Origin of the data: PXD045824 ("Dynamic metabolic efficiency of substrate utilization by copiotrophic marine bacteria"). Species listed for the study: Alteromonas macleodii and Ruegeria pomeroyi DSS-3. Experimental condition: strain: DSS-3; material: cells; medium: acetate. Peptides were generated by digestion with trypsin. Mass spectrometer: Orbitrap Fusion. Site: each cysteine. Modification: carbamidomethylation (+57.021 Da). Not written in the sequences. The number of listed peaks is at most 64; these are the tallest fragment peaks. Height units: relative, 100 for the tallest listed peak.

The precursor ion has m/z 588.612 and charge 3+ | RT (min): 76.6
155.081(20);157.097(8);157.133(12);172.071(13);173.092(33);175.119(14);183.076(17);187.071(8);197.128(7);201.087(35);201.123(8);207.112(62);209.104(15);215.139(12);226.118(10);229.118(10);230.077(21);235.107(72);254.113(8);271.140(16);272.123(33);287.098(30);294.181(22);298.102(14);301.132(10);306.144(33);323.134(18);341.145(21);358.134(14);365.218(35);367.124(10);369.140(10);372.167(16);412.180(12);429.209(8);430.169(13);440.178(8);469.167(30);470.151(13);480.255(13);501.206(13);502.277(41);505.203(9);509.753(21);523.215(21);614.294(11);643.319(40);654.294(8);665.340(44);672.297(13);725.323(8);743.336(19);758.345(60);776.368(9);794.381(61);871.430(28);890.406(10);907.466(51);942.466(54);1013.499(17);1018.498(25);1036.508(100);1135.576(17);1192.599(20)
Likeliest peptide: AAEADNGVEIEYHAFK
P(correct): 98%
Mods: none
Theoretical neutral mass: 1762.8162 Da
Cleavages seen: 10 of 15
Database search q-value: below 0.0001
Source protein: Putrescine-binding periplasmic protein (potF, Q5LMU3)
Protein positions: 246-261
Taxon: Ruegeria pomeroyi
Observed mass: 1762.814 Da
Fragment assignments: y8+ 1036.508, y6+ 794.381, y7+ 907.466, y5+ 665.340, y4+ 502.277, y3+ 365.218, b3+ 272.123, int. DNG 287.098, y8-H2O+ 1018.498, y2+ 294.181, y8-H2O++ 509.753, y10+ 1192.599, y9+ 1135.576, int. NGV 271.140, int. YHA 372.167, int. ADNG 358.134, int. EYHA 501.206, int. EYH 430.169, y6-H2O+ 776.368, b3-H2O+ 254.113, b5-H2O+ 440.178
Probably co-isolated: YAAIDYAAYR/2 at m/z 588.79, with y1+ 175.119, b2+ 235.107, b3+ 306.144, y4+ 480.255, y5+ 643.319, y6+ 758.345, y7+ 871.430, y8+ 942.466, y9+ 1013.499